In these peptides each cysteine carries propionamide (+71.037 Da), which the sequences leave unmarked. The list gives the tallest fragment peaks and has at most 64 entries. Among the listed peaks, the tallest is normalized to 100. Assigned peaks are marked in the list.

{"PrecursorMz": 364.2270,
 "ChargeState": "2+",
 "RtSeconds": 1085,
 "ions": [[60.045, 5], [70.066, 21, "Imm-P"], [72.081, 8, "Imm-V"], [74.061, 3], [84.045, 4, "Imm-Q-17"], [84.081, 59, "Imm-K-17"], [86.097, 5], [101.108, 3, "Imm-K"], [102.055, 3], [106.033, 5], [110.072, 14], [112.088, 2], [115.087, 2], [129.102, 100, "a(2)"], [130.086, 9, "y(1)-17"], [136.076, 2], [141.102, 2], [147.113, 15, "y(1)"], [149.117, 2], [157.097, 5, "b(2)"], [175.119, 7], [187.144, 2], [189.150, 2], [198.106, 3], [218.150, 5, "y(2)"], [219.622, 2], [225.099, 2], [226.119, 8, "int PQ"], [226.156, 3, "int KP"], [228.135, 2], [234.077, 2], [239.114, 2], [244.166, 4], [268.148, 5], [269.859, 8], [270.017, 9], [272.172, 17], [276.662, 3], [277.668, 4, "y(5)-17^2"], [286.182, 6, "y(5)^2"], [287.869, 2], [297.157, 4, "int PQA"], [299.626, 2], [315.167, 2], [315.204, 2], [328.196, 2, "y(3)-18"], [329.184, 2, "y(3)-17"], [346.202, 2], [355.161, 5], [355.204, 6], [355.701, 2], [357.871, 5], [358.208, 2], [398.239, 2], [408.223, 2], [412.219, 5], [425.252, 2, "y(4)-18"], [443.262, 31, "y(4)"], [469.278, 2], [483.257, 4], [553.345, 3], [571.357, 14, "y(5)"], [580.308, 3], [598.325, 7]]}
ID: GVKPQAK
Chance of being right: 95%
Next best: nothing close
Elemental formula: C32H58N10O9
Theoretical neutral mass: 726.4388 Da
Precursor mass error: +0.9 ppm
Matched intensity: 64%
Bond coverage: 4 of 6
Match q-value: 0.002
Protein: Nucleolar and coiled-body phosphoprotein 1 (NOLC1, Q14978)
Protein positions: 149-155
Measured neutral mass: 726.439 Da
Order not shown by the fragments: G1-V2, P4-Q5

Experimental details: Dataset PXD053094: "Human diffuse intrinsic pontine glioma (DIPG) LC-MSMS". The analysed material came from Homo sapiens. The protease here was trypsin. Acquisition details: instrument Q Exactive HF, fragmentation HCD.